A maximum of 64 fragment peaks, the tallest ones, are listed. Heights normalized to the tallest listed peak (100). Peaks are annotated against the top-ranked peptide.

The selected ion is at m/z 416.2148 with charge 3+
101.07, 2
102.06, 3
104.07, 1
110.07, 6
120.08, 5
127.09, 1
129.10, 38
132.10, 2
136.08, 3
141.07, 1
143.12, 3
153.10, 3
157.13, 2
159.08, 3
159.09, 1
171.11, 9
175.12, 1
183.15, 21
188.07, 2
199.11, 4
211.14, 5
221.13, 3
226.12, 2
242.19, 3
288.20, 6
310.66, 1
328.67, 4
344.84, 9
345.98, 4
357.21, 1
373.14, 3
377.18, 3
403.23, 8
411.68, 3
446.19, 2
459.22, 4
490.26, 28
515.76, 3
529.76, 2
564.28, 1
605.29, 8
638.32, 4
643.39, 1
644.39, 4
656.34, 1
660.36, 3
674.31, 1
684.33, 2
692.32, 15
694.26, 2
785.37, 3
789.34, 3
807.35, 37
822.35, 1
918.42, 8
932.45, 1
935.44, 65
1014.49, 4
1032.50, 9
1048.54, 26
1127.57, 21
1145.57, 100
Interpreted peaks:
132.10  y1
171.11  a2
183.15  internal PI-CO
199.11  b2
211.14  internal PI
242.19  internal IK
288.20  y2
357.21  internal IKD
403.23  y3
446.19  internal KDSD
459.22  y8-H2O++
490.26  y4
515.76  y9-H2O++
605.29  y5
674.31  y6-H2O
692.32  y6
789.34  y7-H2O
807.35  y7
918.42  y8-NH3
935.44  y8
1048.54  y9
1127.57  y10-H2O
Best match: TPIKDSDSDRL
Conf.: very strong
Also possible: n/a
PTMs: none | Theoretical neutral mass: 1245.6201 Da | Share of listed intensity explained: 53% | Bond coverage: 9 of 10 | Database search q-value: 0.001 | Neutral mass: 1245.623 Da | Residues the ladder does not order: T1-P2

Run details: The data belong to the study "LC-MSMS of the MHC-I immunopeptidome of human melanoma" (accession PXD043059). The sample derives from Homo sapiens. Sample details: extract: MHC class I immunoprecipitated peptides. Was there a digestion step? No, the peptides were measured without protease treatment. Measured on orbitrap.